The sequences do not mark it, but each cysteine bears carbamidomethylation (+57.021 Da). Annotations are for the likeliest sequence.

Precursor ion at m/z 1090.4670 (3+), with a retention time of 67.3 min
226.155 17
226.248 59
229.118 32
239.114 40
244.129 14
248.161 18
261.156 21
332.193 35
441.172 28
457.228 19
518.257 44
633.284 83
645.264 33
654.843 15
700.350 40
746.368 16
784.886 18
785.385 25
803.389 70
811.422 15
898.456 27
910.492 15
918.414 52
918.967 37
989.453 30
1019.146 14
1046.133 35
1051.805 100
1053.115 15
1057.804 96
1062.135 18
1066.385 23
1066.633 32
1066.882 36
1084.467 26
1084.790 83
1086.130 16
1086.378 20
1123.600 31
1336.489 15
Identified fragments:
y(2) +TK 248.161
y(6) 700.350
y(8) +PT 898.456
y(10) +PK 1123.600
y(12)(2+) +GQ 654.843
y(14)(2+) +ME 784.886
b(2) +HT 239.114
b(4) +SN[Deamidated] 441.172
b(6) +GF 645.264
b(13)-H3PO4 1336.489
parent-H3PO4(3+) 1057.804
parent-H2O(3+) 1084.467
parent-NH3(3+) 1084.790
y(14)(2+)+i 785.385
Interpretation: HTSN[Deamidated]GFPS[Phospho]SSPS[Phospho]SPAVMEGQPKPTPPEETK
Confidence: 90%
Modified residues: deamidation on N4, phosphorylation on S8 and phosphorylation on S12
Elemental formula: C133H207N35O55P2S
Theoretical neutral mass: 3268.3673 Da
Error: +3.6 ppm
Intensity explained: 36%
Bonds covered: 9 of 29

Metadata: The biological source of the sample is Arabidopsis thaliana. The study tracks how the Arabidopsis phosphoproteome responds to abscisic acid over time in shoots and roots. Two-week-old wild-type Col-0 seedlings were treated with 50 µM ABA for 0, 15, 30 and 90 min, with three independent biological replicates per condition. Phosphopeptides enriched by HAMMOC (hydroxy acid-modified metal oxide chromatography); label-free quantification by data-dependent acquisition on a Q Exactive. Experimental condition: strain: Col-0; genotype: wild type; material: root; treatment: abscisic acid (ABA); dose: 50 µM; time: 0 min; extract: phosphopeptide enrichment (HAMMOC). Proteins were subjected to digestion with trypsin. These are HCD spectra acquired on Q Exactive.